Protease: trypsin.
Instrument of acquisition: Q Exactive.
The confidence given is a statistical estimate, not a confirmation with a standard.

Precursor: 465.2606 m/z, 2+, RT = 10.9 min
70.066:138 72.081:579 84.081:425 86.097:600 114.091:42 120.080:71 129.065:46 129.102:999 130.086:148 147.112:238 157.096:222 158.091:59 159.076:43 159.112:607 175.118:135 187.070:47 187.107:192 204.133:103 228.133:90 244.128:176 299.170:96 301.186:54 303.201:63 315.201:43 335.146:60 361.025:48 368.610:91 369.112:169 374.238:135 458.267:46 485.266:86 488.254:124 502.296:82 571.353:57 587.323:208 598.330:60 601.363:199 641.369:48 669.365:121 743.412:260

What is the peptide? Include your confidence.
SVGVVAQNR
Confidence in the match: very high

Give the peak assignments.
immonium V	72.081
y1-NH3	158.091
a2	159.112
y1	175.118
b2	187.107
b3	244.128
int. VAQ	299.170
y4	488.254
y5	587.323
y6-NH3	669.365
y7	743.412

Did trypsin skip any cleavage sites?
Zero missed sites.

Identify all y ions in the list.
y1, y4, y5 and y7.